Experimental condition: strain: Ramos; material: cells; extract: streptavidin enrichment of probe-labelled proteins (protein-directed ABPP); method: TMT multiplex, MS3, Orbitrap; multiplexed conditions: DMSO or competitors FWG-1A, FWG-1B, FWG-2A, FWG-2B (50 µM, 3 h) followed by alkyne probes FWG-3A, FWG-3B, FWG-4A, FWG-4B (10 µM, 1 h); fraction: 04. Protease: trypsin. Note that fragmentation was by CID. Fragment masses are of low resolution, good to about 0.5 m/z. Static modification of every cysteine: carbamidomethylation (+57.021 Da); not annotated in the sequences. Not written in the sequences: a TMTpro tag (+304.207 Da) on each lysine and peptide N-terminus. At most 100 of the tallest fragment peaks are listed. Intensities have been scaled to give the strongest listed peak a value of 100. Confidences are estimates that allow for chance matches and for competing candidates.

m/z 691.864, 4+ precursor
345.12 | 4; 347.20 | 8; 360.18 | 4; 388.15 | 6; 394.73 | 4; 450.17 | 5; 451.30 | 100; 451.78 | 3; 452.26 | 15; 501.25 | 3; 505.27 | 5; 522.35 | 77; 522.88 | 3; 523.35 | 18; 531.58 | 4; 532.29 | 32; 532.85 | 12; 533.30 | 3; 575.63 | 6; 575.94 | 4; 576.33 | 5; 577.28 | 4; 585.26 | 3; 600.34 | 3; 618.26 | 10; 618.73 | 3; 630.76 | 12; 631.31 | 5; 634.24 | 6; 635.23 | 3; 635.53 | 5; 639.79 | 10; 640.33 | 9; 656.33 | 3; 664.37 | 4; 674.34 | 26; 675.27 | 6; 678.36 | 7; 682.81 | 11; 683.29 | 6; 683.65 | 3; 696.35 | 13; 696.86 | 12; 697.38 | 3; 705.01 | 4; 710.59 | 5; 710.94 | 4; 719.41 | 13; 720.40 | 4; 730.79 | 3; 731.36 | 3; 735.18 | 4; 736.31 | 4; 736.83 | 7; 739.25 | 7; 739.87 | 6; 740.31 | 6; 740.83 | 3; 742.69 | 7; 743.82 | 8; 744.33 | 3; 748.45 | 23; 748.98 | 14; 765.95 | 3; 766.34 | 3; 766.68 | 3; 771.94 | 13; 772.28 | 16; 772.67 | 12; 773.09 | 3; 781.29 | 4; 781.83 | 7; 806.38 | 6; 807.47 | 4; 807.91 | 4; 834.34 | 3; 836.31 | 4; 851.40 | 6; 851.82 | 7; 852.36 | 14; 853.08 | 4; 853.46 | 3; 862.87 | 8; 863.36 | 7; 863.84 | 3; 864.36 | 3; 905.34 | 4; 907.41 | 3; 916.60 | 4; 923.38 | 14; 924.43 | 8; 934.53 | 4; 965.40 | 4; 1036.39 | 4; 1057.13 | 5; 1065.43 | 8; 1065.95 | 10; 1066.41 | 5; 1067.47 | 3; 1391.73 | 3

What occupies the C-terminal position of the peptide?
The residue is lysine (K).

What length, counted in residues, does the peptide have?
Number of residues: 19.

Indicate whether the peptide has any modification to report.
The answer is no.

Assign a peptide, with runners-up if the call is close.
{"AELTSQESQISTYEEELAK": 0.99}

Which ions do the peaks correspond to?
y1: 451.30
y2: 522.35
y3: 635.53
b3: 618.26
b4: 719.41
b5: 806.38
b6: 934.53
b7^2+: 532.29
b9^2+: 639.79
b10: 1391.73
b10^2+: 696.35
b16^2+: 1065.95
b9-H2O^2+: 630.76
b4 iso1: 720.40
b5 iso1: 807.47

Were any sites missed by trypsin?
No.